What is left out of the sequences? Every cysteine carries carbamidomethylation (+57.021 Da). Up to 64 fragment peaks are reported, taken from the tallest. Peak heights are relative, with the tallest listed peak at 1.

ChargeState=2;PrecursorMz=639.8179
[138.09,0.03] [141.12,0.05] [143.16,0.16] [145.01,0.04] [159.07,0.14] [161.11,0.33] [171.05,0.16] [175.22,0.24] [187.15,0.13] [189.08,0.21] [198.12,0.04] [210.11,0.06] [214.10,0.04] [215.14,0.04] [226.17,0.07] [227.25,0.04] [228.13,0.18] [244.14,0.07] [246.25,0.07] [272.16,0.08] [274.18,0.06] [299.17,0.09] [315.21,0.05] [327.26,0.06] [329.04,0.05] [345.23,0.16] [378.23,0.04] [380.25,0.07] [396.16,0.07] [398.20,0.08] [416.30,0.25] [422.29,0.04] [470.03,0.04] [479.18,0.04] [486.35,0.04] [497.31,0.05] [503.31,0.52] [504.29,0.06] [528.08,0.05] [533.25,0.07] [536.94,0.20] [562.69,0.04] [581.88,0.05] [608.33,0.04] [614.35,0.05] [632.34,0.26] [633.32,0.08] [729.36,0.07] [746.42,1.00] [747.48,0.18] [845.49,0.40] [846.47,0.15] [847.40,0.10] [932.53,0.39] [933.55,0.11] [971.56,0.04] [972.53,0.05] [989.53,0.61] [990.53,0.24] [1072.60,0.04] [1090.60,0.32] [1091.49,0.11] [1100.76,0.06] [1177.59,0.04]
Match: TSTGSVNESAAVR - very high, 99%
Mass error: +0.1 ppm; Intensity explained: 76%; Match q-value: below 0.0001; Source protein: Chorismate synthase (MSMEG_0887, A0QQV2); Location: 10-22; Precursor neutral mass: 1277.621 Da
Identified fragments: 161.11: a2, 171.05: b2-H2O, 175.22: y1, 189.08: b2, 272.16: b3-H2O, 274.18: y2, 327.26: y3-H2O, 345.23: y3, 398.20: y4-H2O, 416.30: y4, 503.31: y5, 504.29: y5 M+1, 533.25: b6, 536.94: y11-H2O^2, 614.35: y6-H2O, 632.34: y6, 633.32: y6 M+1, 729.36: y7-NH3, 746.42: y7, 747.48: y7 M+1, 845.49: y8, 846.47: y8 M+1, 932.53: y9, 933.55: y9 M+1, 971.56: y10-H2O, 972.53: y10-NH3, 989.53: y10, 990.53: y10 M+1, 1072.60: y11-H2O, 1090.60: y11, 1091.49: y11 M+1, 1177.59: y12

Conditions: The sample material stems from Mycolicibacterium smegmatis. Sample details: material: whole cells; medium: Middlebrook 7H9; time: mid-exponential phase (OD600 0.8); genotype: nagA deletion mutant. Digested with trypsin. MS/MS acquired on Orbitrap Fusion. MS2 resolution: low (0.5 m/z tolerance).